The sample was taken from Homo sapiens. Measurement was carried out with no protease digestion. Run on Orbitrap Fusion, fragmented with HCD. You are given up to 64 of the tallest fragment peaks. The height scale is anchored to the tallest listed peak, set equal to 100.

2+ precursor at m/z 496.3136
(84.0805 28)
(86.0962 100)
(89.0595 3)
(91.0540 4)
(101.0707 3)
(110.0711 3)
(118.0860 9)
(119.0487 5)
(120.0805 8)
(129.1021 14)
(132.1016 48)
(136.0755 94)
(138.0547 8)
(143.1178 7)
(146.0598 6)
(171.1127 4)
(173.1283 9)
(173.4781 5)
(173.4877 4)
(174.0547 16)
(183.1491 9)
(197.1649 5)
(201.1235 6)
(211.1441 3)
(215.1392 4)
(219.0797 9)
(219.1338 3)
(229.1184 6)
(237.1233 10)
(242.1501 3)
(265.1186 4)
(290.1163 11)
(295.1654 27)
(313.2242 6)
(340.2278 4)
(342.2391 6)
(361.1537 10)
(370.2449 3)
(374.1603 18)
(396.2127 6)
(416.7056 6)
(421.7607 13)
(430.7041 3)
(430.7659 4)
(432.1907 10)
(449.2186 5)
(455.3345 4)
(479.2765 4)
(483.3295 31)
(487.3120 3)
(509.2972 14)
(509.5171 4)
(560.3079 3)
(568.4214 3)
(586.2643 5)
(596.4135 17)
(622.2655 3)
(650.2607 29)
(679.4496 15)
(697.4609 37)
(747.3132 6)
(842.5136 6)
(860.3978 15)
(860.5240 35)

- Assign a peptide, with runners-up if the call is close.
  KALGILTYL
Reliability: 99%

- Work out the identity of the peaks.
  84.0805: imm(K-NH3), 86.0962: imm(L/I), 132.1016: y1, 136.0755: imm(Y), 143.1178: int. LG-CO, 171.1127: int. LG, 215.1392: int. LT, 237.1233: int. TY-CO, 242.1501: int. ALG, 265.1186: int. TY, 295.1654: y2, 313.2242: b3, 340.2278: b7-H2O++, 370.2449: b4, 396.2127: y3, 421.7607: b8-H2O++, 430.7659: b8++, 455.3345: a5, 483.3295: b5, 487.3120: p-H2O++, 509.2972: y4, 568.4214: a6, 596.4135: b6, 679.4496: b7-H2O, 697.4609: b7, 842.5136: b8-H2O, 860.5240: b8

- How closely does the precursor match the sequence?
  Theory gives m/z 496.3130; the error is then +1.3 ppm.

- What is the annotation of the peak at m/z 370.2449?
  It is b4 at m/z 370.2449: the first 4 residues (KALG), charge 1+.

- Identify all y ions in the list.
  y1, y2, y3 and y4.

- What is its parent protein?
  Leukocyte receptor cluster member 1 (LENG1, Q96BZ8), residues 109 to 117.